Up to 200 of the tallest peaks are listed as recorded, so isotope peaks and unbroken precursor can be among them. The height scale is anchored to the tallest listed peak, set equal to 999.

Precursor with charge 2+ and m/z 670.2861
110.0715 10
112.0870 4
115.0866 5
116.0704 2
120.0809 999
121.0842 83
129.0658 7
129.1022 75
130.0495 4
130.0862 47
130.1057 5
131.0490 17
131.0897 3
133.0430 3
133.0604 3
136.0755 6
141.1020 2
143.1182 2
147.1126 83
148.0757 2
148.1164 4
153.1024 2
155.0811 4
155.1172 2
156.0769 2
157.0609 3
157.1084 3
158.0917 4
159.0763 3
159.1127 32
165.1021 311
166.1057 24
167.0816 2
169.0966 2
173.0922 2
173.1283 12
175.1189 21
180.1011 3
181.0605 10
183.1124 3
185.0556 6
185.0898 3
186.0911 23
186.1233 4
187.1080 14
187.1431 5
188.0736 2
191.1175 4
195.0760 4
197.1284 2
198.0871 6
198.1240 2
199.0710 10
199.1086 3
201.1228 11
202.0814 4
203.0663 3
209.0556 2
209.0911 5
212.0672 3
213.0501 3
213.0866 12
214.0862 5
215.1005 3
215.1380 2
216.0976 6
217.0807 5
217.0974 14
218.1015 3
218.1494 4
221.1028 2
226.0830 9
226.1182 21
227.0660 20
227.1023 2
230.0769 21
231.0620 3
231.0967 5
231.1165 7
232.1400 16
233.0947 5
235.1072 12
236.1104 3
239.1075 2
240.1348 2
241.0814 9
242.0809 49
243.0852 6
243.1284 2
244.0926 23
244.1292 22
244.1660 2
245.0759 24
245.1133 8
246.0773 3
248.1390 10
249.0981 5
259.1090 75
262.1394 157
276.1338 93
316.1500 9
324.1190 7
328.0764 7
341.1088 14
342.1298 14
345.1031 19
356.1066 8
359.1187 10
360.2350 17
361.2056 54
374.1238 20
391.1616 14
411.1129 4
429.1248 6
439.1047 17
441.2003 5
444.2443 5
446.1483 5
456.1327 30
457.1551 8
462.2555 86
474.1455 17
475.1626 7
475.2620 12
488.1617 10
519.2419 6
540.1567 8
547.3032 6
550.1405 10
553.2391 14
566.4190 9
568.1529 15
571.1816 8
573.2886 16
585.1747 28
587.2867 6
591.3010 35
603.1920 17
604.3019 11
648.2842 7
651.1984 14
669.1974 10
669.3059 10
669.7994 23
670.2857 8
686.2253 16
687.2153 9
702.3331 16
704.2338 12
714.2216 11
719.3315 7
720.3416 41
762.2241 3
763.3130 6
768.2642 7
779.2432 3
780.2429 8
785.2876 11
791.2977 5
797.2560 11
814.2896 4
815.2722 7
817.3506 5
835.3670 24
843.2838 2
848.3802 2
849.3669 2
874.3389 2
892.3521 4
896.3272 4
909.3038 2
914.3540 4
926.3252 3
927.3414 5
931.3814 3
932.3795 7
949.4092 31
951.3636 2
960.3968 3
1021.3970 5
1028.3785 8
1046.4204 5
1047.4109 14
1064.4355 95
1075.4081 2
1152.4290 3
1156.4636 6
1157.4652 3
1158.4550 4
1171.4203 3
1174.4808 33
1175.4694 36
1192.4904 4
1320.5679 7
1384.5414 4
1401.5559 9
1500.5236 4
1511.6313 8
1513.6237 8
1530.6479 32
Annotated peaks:
mz,ion
147.1126,y(1)
262.1394,y(2)
361.2056,y(3)
462.2555,y(4)
591.3010,y(5)
720.3416,y(6)
835.3670,y(7)
949.4092,y(8)
1064.4355,y(9)
1192.4904,y(10)
276.1338,b(2)
391.1616,b(3)
129.1022,y(1)-H2O
130.0862,y(1)-NH3
244.1292,y(2)-H2O
245.1133,y(2)-NH3
444.2443,y(4)-H2O
573.2886,y(5)-H2O
702.3331,y(6)-H2O
817.3506,y(7)-H2O
932.3795,y(8)-NH3
1046.4204,y(9)-H2O
1047.4109,y(9)-NH3
1174.4808,y(10)-H2O
259.1090,b(2)-NH3
248.1390,a(2)
670.2857,prec^2
173.1283,internal-TV-CO
183.1124,internal-TV-H2O
187.1080,internal-VD-CO
201.1228,internal-TV
202.0814,internal-DN-CO
213.0866,internal-ET-H2O
215.1005,internal-VD
216.0976,internal-QD-CO
217.0807,internal-DE-CO
227.0660,internal-DE-H2O
230.0769,internal-DN
231.0967,internal-ET
244.0926,internal-QD
245.0759,internal-DE
316.1500,internal-TVD
341.1088,internal-NDE-H2O
345.1031,internal-DND
359.1187,internal-NDE
474.1455,internal-DNDE
488.1617,internal-NDEE
120.0809,imm(F)
121.0842,imm(F) 13C
130.1057,y(1)-H2O 13C
131.0897,y(1)-NH3 13C
148.1164,y(1) 13C
246.0773,internal-DE 13C
Sequence: FQDNDEETVDK
Certainty: 99%
Modifications: none | Monoisotopic mass: 1338.5576 Da | Bond coverage: 10 of 10 | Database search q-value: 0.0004 | Source protein: DNA-directed RNA polymerase subunit (LOC118270285, A0A2H1W8D6) | Residues: 1259-1269 | Protein's organism: Spodoptera frugiperda | Stretches of unproven order: none

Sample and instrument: The study covers Spodoptera frugiperda and Trichoplusia ni. Experimental condition: strain: Sf21; material: cells; extract: tryptic peptides, high pH reversed-phase prefractionated; method: MaxQuant Andromeda peak list, HCD FTMS. Digestion enzyme: trypsin. Multiply charged fragments may be listed at their singly charged m/z, since the data were charge-deconvoluted.